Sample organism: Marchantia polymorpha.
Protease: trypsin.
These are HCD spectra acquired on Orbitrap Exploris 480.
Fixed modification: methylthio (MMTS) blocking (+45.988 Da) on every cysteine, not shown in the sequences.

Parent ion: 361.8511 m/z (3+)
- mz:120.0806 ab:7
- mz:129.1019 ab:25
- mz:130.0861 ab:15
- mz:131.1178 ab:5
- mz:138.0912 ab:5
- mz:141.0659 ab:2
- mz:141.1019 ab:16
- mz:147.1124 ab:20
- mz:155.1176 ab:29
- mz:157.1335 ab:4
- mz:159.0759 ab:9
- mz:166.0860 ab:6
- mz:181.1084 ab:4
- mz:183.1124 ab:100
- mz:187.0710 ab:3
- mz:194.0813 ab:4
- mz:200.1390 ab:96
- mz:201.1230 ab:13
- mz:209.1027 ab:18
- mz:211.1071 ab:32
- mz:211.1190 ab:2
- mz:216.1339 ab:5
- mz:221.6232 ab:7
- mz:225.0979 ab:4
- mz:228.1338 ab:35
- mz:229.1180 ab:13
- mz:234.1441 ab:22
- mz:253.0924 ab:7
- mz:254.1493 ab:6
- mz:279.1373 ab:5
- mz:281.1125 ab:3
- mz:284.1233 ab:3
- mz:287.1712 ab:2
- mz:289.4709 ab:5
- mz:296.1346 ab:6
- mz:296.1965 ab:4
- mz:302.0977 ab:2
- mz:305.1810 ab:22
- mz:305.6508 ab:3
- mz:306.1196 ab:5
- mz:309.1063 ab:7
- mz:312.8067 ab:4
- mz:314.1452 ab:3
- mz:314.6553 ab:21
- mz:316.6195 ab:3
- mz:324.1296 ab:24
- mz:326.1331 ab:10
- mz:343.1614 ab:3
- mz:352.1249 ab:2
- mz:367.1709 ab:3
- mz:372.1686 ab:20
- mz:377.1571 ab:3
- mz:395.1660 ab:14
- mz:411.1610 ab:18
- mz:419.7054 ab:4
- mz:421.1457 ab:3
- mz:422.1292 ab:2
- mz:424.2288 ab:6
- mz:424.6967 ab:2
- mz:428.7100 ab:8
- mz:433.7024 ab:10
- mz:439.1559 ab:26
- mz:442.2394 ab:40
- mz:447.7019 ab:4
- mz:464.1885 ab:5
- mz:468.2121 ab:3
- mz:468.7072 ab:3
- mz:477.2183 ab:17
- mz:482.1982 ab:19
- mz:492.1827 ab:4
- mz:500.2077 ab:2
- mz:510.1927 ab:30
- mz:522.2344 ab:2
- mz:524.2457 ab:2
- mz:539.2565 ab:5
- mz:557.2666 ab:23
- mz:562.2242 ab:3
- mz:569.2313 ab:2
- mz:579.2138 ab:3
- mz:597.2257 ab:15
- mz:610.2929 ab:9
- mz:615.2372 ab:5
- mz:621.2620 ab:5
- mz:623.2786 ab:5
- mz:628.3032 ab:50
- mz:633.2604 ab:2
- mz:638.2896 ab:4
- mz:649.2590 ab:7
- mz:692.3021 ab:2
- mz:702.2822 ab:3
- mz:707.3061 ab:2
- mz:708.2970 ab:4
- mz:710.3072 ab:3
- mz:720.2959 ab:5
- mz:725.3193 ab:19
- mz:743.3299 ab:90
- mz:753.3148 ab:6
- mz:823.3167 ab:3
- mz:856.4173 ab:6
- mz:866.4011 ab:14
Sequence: LNLDADHASK
Estimated confidence: 0.99
Elemental formula: C45H74N14O17; Error: -3.8 ppm; Bond coverage: 8 of 9; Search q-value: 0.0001
Fragment ions: 129.1019 y1-H2O, 130.0861 y1-NH3, 141.0659 int(AS-H2O), 147.1124 y1, 159.0759 int(AS), 181.1084 int(HA-CO), 187.0710 int(DA), 200.1390 a2, 201.1230 int(LD-CO), 209.1027 int(HA), 211.1071 b2-NH3, 216.1339 y2-H2O, 221.6232 y4²⁺, 225.0979 int(DH-CO), 228.1338 b2, 229.1180 int(LD), 234.1441 y2, 253.0924 int(DH), 279.1373 y5²⁺, 287.1712 y3-H2O, 296.1346 int(HAS), 302.0977 int(DAD), 305.1810 y3, 305.6508 y6-H2O²⁺, 314.6553 y6²⁺, 324.1296 int(ADH), 343.1614 int(NLD), 372.1686 y7²⁺, 395.1660 int(ADHA), 411.1610 int(DHAS), 419.7054 y8-H2O²⁺, 424.2288 y4-H2O, 428.7100 y8²⁺, 439.1559 int(DADH), 442.2394 y4, 477.2183 y9-NH3²⁺, 539.2565 y5-H2O, 557.2666 y5, 610.2929 y6-H2O, 628.3032 y6, 725.3193 y7-H2O, 743.3299 y7, 856.4173 y8